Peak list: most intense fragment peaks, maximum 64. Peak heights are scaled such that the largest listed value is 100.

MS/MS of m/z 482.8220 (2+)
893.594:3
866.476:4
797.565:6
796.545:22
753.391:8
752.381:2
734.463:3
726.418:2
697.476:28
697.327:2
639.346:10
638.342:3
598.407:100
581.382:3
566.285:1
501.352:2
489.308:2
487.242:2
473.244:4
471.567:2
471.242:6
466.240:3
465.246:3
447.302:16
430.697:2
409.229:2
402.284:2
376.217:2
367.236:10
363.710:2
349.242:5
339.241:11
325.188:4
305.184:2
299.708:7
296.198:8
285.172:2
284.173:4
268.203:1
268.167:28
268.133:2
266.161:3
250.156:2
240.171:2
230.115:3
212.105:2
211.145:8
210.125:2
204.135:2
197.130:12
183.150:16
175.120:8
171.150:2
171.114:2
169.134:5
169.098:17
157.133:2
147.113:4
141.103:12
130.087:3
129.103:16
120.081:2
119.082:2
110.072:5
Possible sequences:
  APVVPVKVR (99%)
Mods: none
Formula: C45H81N13O10
Calculated mass: 963.6229 Da
Precursor error: +6.7 ppm
Backbone bonds with an ion: 7 of 8
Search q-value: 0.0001
Species: Acididesulfobacillus acetoxydans
Observed mass: 963.629 Da
Ions assigned:
893.594:3 "y8"
866.476:4 "?"
797.565:6 "?"
796.545:22 "y7"
753.391:8 "?"
752.381:2 "?"
734.463:3 "?"
726.418:2 "?"
697.476:28 "y6"
697.327:2 "?"
639.346:10 "?"
638.342:3 "?"
598.407:100 "y5"
581.382:3 "y5-NH3"
566.285:1 "?"
501.352:2 "y4"
489.308:2 "?"
487.242:2 "?"
473.244:4 "?"
471.567:2 "?"
471.242:6 "?"
466.240:3 "?"
465.246:3 "?"
447.302:16 "y8^2"
430.697:2 "?"
409.229:2 "?"
402.284:2 "y3"
376.217:2 "?"
367.236:10 "b4"
363.710:2 "?"
349.242:5 "y6^2"
339.241:11 "a4"
325.188:4 "?"
305.184:2 "?"
299.708:7 "y5^2"
296.198:8 "internal PVV"
285.172:2 "?"
284.173:4 "?"
268.203:1 "?"
268.167:28 "b3"
268.133:2 "?"
266.161:3 "?"
250.156:2 "b3-H2O"
240.171:2 "a3"
230.115:3 "?"
212.105:2 "?"
211.145:8 "?"
210.125:2 "?"
204.135:2 "?"
197.130:12 "internal PV"
183.150:16 "?"
175.120:8 "y1"
171.150:2 "?"
171.114:2 "?"
169.134:5 "internal PV-CO"
169.098:17 "b2"
157.133:2 "?"
147.113:4 "?"
141.103:12 "a2"
130.087:3 "?"
129.103:16 "?"
120.081:2 "?"
119.082:2 "?"
110.072:5 "?"

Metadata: The sample comes from Acididesulfobacillus acetoxydans. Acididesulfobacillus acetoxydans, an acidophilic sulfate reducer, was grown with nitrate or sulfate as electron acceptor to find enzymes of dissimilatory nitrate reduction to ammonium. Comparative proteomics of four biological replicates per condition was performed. Conditions of this sample: strain: DSM 29876; material: cells; medium: anoxic basal medium with glycerol and yeast extract; time: mid-exponential phase; treatment: sulfate as electron acceptor (20 mM sulfate). Cleaved with trypsin. Fragmentation by HCD; spectra measured on Orbitrap Exploris 480.